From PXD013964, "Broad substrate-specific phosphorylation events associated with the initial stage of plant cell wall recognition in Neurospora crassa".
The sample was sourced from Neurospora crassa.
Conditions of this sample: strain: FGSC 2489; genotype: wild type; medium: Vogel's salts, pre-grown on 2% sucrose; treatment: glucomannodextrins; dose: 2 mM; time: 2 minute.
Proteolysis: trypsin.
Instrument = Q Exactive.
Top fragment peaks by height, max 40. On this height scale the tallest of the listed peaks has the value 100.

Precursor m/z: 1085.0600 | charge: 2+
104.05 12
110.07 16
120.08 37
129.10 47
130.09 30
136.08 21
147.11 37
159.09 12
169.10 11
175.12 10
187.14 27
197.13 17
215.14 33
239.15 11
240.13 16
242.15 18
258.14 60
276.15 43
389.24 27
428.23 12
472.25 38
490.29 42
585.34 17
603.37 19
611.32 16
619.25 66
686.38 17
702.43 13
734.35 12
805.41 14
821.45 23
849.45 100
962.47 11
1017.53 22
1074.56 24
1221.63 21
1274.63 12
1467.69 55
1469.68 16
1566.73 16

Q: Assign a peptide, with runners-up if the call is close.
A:
  VRTDITYPAGFMDVITIEK	99%

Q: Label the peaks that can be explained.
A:
- 147.11: y1
- 276.15: y2
- 389.24: y3
- 490.29: y4
- 603.37: y5
- 702.43: y6
- 472.25: b4
- 585.34: b5
- 686.38: b6
- 849.45: b7
- 1017.53: b9
- 1074.56: b10
- 1221.63: b11
- 611.32: b11^2
- 1467.69: b13
- 734.35: b13^2
- 129.10: y1-H2O
- 130.09: y1-NH3
- 258.14: y2-H2O
- 239.15: b2-NH3
- 821.45: a7
- 169.10: int. PA
- 187.14: int. IT-CO
- 197.13: int. IT-H2O
- 215.14: int. IT
- 619.25: int. PAGFMD
- 104.05: imm M
- 120.08: imm F
- 136.08: imm Y

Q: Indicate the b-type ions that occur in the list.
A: b4, b5, b6, b7, b9, b10, b11 and b13.